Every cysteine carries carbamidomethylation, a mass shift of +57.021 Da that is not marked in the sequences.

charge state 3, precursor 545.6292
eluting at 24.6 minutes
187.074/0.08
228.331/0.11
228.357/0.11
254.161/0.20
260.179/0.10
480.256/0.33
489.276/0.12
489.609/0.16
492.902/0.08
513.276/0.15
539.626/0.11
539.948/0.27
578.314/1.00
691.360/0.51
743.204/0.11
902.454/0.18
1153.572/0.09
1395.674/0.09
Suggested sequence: PRPEPRPTQSVQSR (confidence 0.90)
PTMs: none; Theoretical neutral mass: 1633.8649 Da; Precursor error: +0.6 ppm; Share of listed intensity explained: 71%; Backbone bonds with an ion: 4 of 13; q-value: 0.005; Species: Mus musculus
Annotated peaks:
- 254.161: b2
- 480.256: b4
- 489.276: y4
- 513.276: y13+++
- 539.626: precursor-H2O+++
- 539.948: precursor-NH3+++
- 578.314: y10++
- 691.360: y12++

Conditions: Material from Mus musculus was analysed. Conditions of this sample: material: platelet lysate; extract: HILIC glycopeptide enrichment of tryptic peptides. Proteins were digested with trypsin. Acquisition: HCD on Orbitrap Exploris 480.